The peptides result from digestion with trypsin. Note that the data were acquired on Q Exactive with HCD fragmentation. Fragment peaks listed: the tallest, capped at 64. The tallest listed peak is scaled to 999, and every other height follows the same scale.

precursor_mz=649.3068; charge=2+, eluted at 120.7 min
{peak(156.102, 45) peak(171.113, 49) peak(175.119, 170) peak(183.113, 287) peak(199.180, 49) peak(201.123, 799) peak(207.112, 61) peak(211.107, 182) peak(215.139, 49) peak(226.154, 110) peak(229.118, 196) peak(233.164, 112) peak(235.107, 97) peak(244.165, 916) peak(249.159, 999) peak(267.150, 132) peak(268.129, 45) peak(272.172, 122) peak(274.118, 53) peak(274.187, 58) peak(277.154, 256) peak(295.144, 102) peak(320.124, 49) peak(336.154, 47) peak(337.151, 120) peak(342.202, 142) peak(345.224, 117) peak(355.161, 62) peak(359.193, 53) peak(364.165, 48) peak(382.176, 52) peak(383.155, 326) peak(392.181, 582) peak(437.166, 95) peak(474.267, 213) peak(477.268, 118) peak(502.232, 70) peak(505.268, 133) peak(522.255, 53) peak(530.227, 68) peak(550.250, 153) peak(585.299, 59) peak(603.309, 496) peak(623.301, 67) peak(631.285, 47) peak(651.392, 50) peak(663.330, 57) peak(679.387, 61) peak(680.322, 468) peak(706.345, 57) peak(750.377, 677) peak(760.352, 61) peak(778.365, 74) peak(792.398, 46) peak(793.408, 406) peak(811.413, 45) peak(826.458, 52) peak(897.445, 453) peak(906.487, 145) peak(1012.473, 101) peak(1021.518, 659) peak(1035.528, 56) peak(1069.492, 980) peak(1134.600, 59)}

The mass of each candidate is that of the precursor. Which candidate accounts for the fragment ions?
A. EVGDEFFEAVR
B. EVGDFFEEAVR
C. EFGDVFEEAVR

Candidate B, EVGDFFEEAVR. For the b and y ions, the match counts are 8 for A, 10 for B and 6 for C.

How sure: 0.99
Peak labels:
175.119	y1
201.123	a2
211.107	b2-H2O
229.118	b2
268.129	b3-H2O
274.187	y2
320.124	internal GDF
345.224	y3
383.155	b4-H2O
474.267	y4
530.227	b5-H2O
585.299	y5-H2O
603.309	y5
750.377	y6
897.445	y7
1012.473	y8
1069.492	y9
Probable second peptide in the scan: YIDILGTYDPK/2 at m/z 649.34, with y2 244.165, b2 277.154, y3 359.193, b3 392.181, b4 505.268, y4 522.255, y5 623.301, y6 680.322, y7 793.408, y8 906.487, y9 1021.518, y10 1134.600